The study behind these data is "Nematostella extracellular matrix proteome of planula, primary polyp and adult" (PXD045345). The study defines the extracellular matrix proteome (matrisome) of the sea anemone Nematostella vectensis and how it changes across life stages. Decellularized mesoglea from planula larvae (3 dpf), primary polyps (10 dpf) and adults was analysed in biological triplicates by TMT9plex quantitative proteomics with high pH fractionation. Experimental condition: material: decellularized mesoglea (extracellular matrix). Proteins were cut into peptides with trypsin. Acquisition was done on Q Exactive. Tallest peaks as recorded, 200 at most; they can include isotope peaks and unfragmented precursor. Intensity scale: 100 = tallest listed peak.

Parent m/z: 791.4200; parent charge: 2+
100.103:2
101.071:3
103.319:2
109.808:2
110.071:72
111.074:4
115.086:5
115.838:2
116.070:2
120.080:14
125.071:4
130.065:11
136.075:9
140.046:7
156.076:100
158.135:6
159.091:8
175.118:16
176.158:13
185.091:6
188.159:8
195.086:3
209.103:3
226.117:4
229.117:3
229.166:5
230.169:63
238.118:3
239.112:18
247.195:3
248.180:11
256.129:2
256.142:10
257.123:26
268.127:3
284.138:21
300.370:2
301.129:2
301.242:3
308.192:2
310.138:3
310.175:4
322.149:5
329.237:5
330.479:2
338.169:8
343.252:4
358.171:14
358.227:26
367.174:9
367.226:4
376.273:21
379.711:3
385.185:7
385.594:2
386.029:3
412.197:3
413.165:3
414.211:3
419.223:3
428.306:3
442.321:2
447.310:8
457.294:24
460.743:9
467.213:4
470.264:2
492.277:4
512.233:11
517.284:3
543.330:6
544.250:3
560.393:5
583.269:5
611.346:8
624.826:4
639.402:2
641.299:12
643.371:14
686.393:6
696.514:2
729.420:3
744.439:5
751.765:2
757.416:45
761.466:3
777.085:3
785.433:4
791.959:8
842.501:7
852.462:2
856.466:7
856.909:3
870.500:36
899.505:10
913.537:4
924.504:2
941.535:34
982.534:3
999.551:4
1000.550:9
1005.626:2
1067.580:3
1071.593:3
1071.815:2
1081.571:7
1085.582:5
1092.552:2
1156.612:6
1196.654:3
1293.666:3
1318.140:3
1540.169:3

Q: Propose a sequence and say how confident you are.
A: [+229.1629]-QVWNLAPWTTH, 99%

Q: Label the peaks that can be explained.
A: 156.076 [y1 +H], 257.123 [y2 +T], 358.171 [y3 +T], 544.250 [y4 +W], 641.299 [y5 +P], 358.227 [b1 +[+229.1629]-Q], 457.294 [b2 +V], 643.371 [b3 +W], 757.416 [b4 +N], 870.500 [b5 +L], 941.535 [b6 +A], 239.112 [y2-H2O], 924.504 [b6-NH3], 729.420 [a4], 842.501 [a5], 913.537 [a6], 256.142 [int PW-CO], 284.138 [int PW], 301.129 [int WN], 367.174 [int PWT-H2O], 385.185 [int PWT], 414.211 [int WNL], 101.071 [immonium Q], 110.071 [immonium H], 159.091 [immonium W], 230.169 [whole tag], 111.074 [immonium H M+1]

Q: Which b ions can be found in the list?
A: b1, b2, b3, b4, b5 and b6.

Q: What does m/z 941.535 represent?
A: What appears at m/z 941.535 is b6, namely the first 6 residues (QVWNLA), charge 1+.